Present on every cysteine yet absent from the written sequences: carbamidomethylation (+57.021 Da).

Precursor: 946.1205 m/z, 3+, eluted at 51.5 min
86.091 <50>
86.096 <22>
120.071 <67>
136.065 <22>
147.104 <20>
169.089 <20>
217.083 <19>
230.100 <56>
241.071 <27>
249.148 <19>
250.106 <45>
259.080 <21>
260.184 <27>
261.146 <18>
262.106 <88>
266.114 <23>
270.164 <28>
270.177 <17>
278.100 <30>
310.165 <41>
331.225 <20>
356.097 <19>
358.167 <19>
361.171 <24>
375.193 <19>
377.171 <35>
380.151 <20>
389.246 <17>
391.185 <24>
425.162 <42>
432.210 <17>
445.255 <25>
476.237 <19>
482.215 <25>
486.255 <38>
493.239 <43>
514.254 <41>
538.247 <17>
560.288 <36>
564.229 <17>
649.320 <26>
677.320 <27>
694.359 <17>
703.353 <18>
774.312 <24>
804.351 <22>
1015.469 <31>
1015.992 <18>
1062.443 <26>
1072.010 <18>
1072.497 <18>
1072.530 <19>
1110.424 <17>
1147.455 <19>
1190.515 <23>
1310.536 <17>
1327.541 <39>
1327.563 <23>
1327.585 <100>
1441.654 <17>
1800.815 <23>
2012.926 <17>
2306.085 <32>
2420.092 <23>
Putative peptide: VGIFNYITQFVNIHQDEEDENALK - highly likely, 90%
Bonds covered: 9 of 23 | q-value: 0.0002 | Observed mass: 2835.340 Da | Residues whose order the peaks leave open: V1-I3, T8-Q9, F10-I13, D16-K24
What each peak is: 86.096 -> L/I immonium; 270.177 -> b3; 514.254 -> b5-NH3; 677.320 -> b6-NH3; 694.359 -> b6; 1015.469 -> y17(2+); 1062.443 -> y9; 1072.010 -> y18(2+); 1190.515 -> y10; 1310.536 -> y11-NH3; 1327.585 -> y11; 1800.815 -> y15; 2012.926 -> y17-NH3; 2306.085 -> y19; 2420.092 -> y20

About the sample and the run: Sample conditions: organism: Helicobacter pylori. Digestion enzyme: trypsin.